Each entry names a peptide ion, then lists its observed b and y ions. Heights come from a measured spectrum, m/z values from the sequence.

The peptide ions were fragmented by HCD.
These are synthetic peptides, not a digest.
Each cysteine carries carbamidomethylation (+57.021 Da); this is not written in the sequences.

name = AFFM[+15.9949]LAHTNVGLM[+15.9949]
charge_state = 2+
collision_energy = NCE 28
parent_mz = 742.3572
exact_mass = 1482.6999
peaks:
166.053 <1.00> <y(1)>
219.113 <0.07> <b(2)>
279.137 <0.24> <y(2)>
336.159 <0.24> <y(3)>
366.181 <0.04> <b(3)>
435.227 <0.08> <y(4)>
513.217 <0.04> <b(4)>
525.247 <0.05> <b(9)++>
574.781 <0.03> <b(10)++>
603.292 <0.07> <b(11)++>
626.301 <0.02> <b(5)>
633.305 <0.03> <y(11)++>
697.338 <0.02> <b(6)>
787.377 <0.03> <y(7)>
834.397 <0.03> <b(7)>
858.414 <0.04> <y(8)>
935.444 <0.04> <b(8)>
971.498 <0.04> <y(9)>
1049.487 <0.11> <b(9)>
1118.533 <0.03> <y(10)>
1148.556 <0.20> <b(10)>
1205.577 <0.20> <b(11)>
1265.602 <0.02> <y(11)>
1318.661 <0.16> <b(12)>

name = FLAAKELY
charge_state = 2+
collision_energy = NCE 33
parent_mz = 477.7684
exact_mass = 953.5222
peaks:
182.081 <0.54> <y(1)>
261.160 <0.62> <b(2)>
295.165 <0.06> <y(2)>
332.197 <0.14> <b(3)>
531.329 <0.07> <b(5)>
552.303 <0.43> <y(4)>
623.340 <0.32> <y(5)>
660.372 <0.17> <b(6)>
694.377 <1.00> <y(6)>
773.456 <0.05> <b(7)>
807.461 <0.17> <y(7)>

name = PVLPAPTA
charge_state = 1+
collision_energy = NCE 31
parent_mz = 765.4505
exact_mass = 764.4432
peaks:
197.128 <0.31> <b(2)>
288.155 <1.00> <y(3)>
310.213 <0.24> <b(3)>
359.193 <0.11> <y(4)>
407.265 <0.09> <b(4)>
456.245 <0.57> <y(5)>
478.302 <0.16> <b(5)>
569.329 <0.14> <y(6)>

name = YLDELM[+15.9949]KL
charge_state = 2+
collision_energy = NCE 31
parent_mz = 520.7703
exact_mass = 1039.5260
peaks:
132.102 <0.03> <y(1)>
260.197 <0.33> <y(2)>
277.155 <0.28> <b(2)>
392.182 <0.07> <b(3)>
407.232 <0.28> <y(3)>
520.316 <0.20> <y(4)>
521.224 <0.03> <b(4)>
649.359 <0.18> <y(5)>
764.386 <1.00> <y(6)>
877.470 <0.34> <y(7)>

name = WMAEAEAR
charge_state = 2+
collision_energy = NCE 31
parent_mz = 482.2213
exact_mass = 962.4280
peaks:
175.119 <0.06> <y(1)>
246.156 <0.21> <y(2)>
318.127 <0.06> <b(2)>
375.199 <0.04> <y(3)>
389.164 <0.02> <b(3)>
446.236 <0.22> <y(4)>
575.278 <0.21> <y(5)>
646.315 <1.00> <y(6)>
777.356 <0.48> <y(7)>

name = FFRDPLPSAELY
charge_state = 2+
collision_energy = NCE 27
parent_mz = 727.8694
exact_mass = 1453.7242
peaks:
182.081 <0.19> <y(1)>
295.165 <0.37> <y(2)>
388.708 <0.01> <b(6)++>
424.208 <0.03> <y(3)>
437.235 <0.06> <b(7)++>
451.245 <0.03> <b(3)>
480.751 <0.06> <b(8)++>
516.269 <0.24> <b(9)++>
566.272 <0.07> <b(4)>
580.790 <0.62> <b(10)++>
637.332 <0.12> <b(11)++>
663.325 <0.02> <b(5)>
679.330 <0.31> <y(6)>
776.409 <0.98> <b(6)>
873.462 <0.03> <b(7)>
889.467 <0.03> <y(8)>
960.494 <0.10> <b(8)>
1031.531 <0.21> <b(9)>
1160.573 <1.00> <b(10)>
1273.658 <0.09> <b(11)>

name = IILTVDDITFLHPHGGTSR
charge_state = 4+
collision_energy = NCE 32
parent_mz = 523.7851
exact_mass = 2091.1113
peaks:
175.119 <0.03> <y(1)>
227.175 <0.43> <b(2)>
262.151 <0.01> <y(2)>
307.654 <0.03> <y(6)++>
340.259 <0.05> <b(3)>
356.180 <0.10> <y(7)++>
370.193 <0.02> <y(10)+++>
403.876 <0.02> <y(11)+++>
420.220 <0.02> <y(4)>
424.710 <0.16> <y(8)++>
441.307 <0.05> <b(4)>
477.242 <0.13> <y(5)>
481.252 <0.12> <y(9)++>
540.376 <0.02> <b(5)>
551.278 <0.03> <y(15)+++>
554.786 <0.26> <y(10)++>
584.960 <0.01> <y(16)+++>
605.310 <0.71> <y(11)++>
614.300 <0.10> <y(6)>
655.403 <0.02> <b(6)>
661.852 <0.19> <y(12)++>
711.353 <1.00> <y(7)>
719.365 <0.24> <y(13)++>
770.429 <0.07> <b(7)>
776.879 <0.62> <y(14)++>
826.413 <0.38> <y(15)++>
848.412 <0.23> <y(8)>
876.937 <0.21> <y(16)++>
933.479 <0.02> <y(17)++>
961.496 <0.08> <y(9)>
1108.565 <0.04> <y(10)>
1209.612 <0.04> <y(11)>

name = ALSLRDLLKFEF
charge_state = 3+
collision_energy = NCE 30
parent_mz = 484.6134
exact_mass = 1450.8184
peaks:
166.086 <0.07> <y(1)>
185.128 <0.17> <b(2)>
295.129 <0.04> <y(2)>
442.197 <0.05> <y(3)>
534.298 <0.02> <y(8)++>
570.292 <0.06> <y(4)>
590.840 <0.06> <y(9)++>
634.356 <1.00> <y(10)++>
643.877 <0.02> <b(11)++>
656.373 <0.02> <b(6)>
683.376 <0.02> <y(5)>
690.898 <0.13> <y(11)++>
769.457 <0.01> <b(7)>
882.541 <0.01> <b(8)>

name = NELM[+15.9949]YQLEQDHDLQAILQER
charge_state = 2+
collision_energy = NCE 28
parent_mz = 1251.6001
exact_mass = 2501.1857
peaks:
175.119 <0.38> <y(1)>
304.162 <0.08> <y(2)>
357.177 <0.15> <b(3)>
432.220 <0.38> <y(3)>
504.212 <0.38> <b(4)>
545.304 <1.00> <y(4)>
658.388 <0.46> <y(5)>
729.425 <0.54> <y(6)>
795.334 <0.15> <b(6)>
857.484 <0.38> <y(7)>
918.466 <0.15> <y(15)++>
970.568 <0.69> <y(8)>
999.998 <0.38> <y(16)++>
1037.461 <0.31> <b(8)>
1073.515 <0.38> <y(17)++>
1085.595 <0.54> <y(9)>
1130.057 <0.38> <y(18)++>
1222.654 <0.54> <y(10)>
1465.739 <0.38> <y(12)>
1594.782 <0.23> <y(13)>

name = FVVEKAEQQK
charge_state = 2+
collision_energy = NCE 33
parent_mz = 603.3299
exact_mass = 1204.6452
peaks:
147.113 <0.12> <y(1)>
247.144 <1.00> <b(2)>
275.171 <0.08> <y(2)>
346.213 <0.14> <b(3)>
366.206 <0.12> <y(6)++>
403.230 <0.11> <y(3)>
430.727 <0.10> <y(7)++>
475.255 <0.08> <b(4)>
480.261 <0.62> <y(8)++>
529.796 <0.26> <y(9)++>
532.273 <0.16> <y(4)>
674.387 <0.08> <b(6)>
731.405 <0.48> <y(6)>
803.430 <0.05> <b(7)>
860.447 <0.58> <y(7)>
931.488 <0.05> <b(8)>
959.516 <0.96> <y(8)>
1058.584 <0.05> <y(9)>
1059.547 <0.04> <b(9)>

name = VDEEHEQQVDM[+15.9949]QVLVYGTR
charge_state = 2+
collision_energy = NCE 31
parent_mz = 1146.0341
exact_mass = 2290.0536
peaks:
175.119 <0.14> <y(1)>
215.103 <0.03> <b(2)>
276.167 <0.05> <y(2)>
333.188 <0.46> <y(3)>
344.145 <0.02> <b(3)>
473.188 <0.02> <b(4)>
496.251 <1.00> <y(4)>
595.320 <0.50> <y(5)>
610.247 <0.48> <b(5)>
708.404 <0.51> <y(6)>
739.289 <0.68> <b(6)>
807.472 <0.18> <y(7)>
867.348 <0.42> <b(7)>
909.944 <0.44> <y(15)++>
935.531 <0.15> <y(8)>
974.465 <0.09> <y(16)++>
995.406 <0.40> <b(8)>
1038.986 <0.19> <y(17)++>
1082.566 <0.29> <y(9)>
1094.475 <0.33> <b(9)>
1096.500 <0.09> <y(18)++>
1197.593 <0.37> <y(10)>
1209.502 <0.26> <b(10)>
1296.662 <0.19> <y(11)>
1356.537 <0.02> <b(11)>
1424.720 <0.17> <y(12)>
1484.596 <0.06> <b(12)>
1552.779 <0.12> <y(13)>
1583.664 <0.07> <b(13)>
1681.821 <0.08> <y(14)>
1696.748 <0.02> <b(14)>
1795.817 <0.02> <b(15)>

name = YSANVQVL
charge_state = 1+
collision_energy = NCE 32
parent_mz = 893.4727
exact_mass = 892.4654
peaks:
132.102 <0.20> <y(1)>
231.170 <0.06> <y(2)>
251.103 <0.32> <b(2)>
322.140 <0.13> <b(3)>
359.229 <0.13> <y(3)>
436.183 <0.87> <b(4)>
535.251 <1.00> <b(5)>
663.310 <0.27> <b(6)>
762.378 <0.10> <b(7)>

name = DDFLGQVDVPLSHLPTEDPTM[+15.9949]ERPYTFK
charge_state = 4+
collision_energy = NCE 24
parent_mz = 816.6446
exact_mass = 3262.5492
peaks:
231.061 <0.10> <b(2)>
378.130 <0.66> <b(3)>
491.214 <0.17> <b(4)>
548.235 <0.07> <b(5)>
643.316 <0.32> <y(10)++>
676.294 <0.08> <b(6)>
759.040 <0.25> <y(19)+++>
775.362 <0.07> <b(7)>
792.063 <0.14> <y(20)+++>
817.415 <0.08> <b(15)++>
830.405 <0.31> <y(21)+++>
863.428 <0.32> <y(22)+++>
864.401 <0.27> <y(14)++>
906.114 <0.12> <y(23)+++>
920.943 <0.03> <y(15)++>
925.122 <1.00> <y(24)+++>
962.816 <0.20> <y(25)+++>
989.457 <0.05> <b(9)>
989.973 <0.03> <b(18)++>
1011.839 <0.02> <y(26)+++>
1032.988 <0.02> <y(17)++>
1138.057 <0.24> <y(19)++>
1187.591 <0.03> <y(20)++>
1188.572 <0.03> <y(9)>
1245.104 <0.05> <y(21)++>
1294.639 <0.03> <y(22)++>